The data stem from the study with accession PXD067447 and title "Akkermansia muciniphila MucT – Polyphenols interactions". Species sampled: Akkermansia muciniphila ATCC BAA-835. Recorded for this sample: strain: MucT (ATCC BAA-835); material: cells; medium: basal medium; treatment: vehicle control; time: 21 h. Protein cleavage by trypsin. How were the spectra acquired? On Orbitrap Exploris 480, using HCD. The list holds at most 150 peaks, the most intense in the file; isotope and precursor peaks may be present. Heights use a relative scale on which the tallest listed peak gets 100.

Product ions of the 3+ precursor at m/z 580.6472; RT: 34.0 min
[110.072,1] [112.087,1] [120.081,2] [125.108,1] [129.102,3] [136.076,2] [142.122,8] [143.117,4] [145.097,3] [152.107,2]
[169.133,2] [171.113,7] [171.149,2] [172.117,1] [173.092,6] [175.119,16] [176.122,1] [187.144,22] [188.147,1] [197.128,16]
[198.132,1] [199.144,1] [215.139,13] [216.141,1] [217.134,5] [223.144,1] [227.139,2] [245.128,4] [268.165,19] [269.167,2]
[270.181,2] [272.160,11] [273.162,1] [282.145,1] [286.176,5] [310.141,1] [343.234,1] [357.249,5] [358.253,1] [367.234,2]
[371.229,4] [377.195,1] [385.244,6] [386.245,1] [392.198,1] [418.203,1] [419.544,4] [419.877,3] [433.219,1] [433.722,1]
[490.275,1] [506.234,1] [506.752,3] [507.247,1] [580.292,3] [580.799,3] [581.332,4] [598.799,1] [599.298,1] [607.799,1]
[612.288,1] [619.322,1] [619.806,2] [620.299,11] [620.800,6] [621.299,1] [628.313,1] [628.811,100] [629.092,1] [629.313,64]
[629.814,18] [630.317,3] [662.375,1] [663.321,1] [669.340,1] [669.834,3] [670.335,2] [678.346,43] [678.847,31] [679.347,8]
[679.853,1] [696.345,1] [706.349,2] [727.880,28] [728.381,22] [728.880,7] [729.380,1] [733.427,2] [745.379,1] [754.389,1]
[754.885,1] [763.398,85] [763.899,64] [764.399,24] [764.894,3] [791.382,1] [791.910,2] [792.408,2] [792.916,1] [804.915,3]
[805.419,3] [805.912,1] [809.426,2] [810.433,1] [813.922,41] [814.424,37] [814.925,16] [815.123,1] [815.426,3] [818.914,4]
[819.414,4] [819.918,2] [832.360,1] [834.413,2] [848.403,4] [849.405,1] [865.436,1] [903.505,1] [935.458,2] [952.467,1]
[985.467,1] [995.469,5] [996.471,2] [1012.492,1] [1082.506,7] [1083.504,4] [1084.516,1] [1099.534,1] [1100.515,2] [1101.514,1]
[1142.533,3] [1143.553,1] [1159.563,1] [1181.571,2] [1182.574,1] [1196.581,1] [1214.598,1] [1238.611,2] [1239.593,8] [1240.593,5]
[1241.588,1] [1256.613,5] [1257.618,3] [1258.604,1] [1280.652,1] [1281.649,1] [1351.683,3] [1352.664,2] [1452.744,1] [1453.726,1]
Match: ITAVVPFFGYARQDR
Certainty: confident
Alternatives: none found
Modified residues: none
Precursor mass error: +2.5 ppm
Matched intensity: 88%
Bond coverage: 10 of 14
From protein: Ribose-phosphate pyrophosphokinase (prs, B2UL20)
Residues whose order the peaks leave open: G9-R12, Q13-D14
Fragment ions:
imm R-NH3 112.087
imm F 120.081
imm Y 136.076
int AV-CO 143.117
int TA-CO 145.097
int AV 171.113
int VV-CO 171.149
int AV 13C 172.117
int TA 173.092
y1 175.119
y1 13C 176.122
a2 187.144
a2 13C 188.147
b2-H2O 197.128
b2-H2O 13C 198.132
int VV 199.144
b2 215.139
b2 13C 216.141
int PF-CO 217.134
int PF 245.128
b3-H2O 268.165
b3-H2O 13C 269.167
int AVV 270.181
int TAV 272.160
int TAV 13C 273.162
b3 286.176
a4 357.249
a4 13C 358.253
b4-H2O 367.234
int TAVV 371.229
b4 385.244
b4 13C 386.245
int PFF 392.198
y3 418.203
y7^2 433.219
y7^2 13C 433.722
y8^2 506.752
y10-H2O^2 619.806
y10-NH3^2 620.299
y10-NH3^2 13C 620.800
y10-NH3^2 13C2 621.299
y5-NH3 628.313
y10^2 628.811
y10^2 13C 629.313
y10^2 13C2 629.814
y10^2 13C3 630.317
y11-H2O^2 669.340
y11-NH3^2 669.834
y11-NH3^2 13C 670.335
y11^2 678.346
y11^2 13C 678.847
y11^2 13C2 679.347
y11^2 13C3 679.853
y12^2 727.880
y12^2 13C 728.381
y12^2 13C2 728.880
y12^2 13C3 729.380
y13-H2O^2 754.389
y13-H2O^2 13C 754.885
y13^2 763.398
y13^2 13C 763.899
y13^2 13C2 764.399
y13^2 13C3 764.894
y6-NH3 791.382
y14-H2O^2 804.915
y14-H2O^2 13C 805.419
y14^2 813.922
y14^2 13C 814.424
y14^2 13C2 814.925
y14^2 13C3 815.426
y7-NH3 848.403
y7-NH3 13C 849.405
y8-NH3 995.469
y8-NH3 13C 996.471
y8 1012.492
y9-NH3 1142.533
y9 1159.563
y10-H2O 1238.611
y10-NH3 1239.593
y10-NH3 13C 1240.593
y10-NH3 13C2 1241.588
y10 1256.613
y10 13C 1257.618